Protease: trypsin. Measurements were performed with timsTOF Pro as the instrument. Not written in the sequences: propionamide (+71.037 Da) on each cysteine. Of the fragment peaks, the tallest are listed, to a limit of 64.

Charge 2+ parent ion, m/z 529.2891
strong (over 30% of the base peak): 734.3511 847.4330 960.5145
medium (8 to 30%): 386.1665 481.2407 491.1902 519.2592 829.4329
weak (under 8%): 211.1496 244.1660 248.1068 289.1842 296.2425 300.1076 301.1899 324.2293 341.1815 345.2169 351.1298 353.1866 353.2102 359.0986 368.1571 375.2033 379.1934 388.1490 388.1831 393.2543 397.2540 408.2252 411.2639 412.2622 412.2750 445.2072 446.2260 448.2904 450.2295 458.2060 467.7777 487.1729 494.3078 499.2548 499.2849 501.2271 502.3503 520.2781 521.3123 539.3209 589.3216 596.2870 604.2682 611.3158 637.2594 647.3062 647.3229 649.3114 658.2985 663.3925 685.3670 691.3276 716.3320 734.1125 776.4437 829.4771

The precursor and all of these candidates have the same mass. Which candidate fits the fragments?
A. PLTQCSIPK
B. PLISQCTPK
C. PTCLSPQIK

PLISQCTPK, choice B. Per candidate, the matched b and y ions number 3 for A, 10 for B and 1 for C.

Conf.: 99%
Ion assignments: 847.43 [y7], 734.35 [y6], 960.51 [y8], 519.26 [y4], 491.19 [internal SQCT], 829.43 [y7-H2O], 521.31 [b5-H2O], 345.22 [y3], 647.32 [y5], 393.25 [b4-H2O], 520.28 [precursor-H2O++], 411.26 [b4], 539.32 [b5], 716.33 [y6-H2O], 324.23 [b3], 244.17 [y2]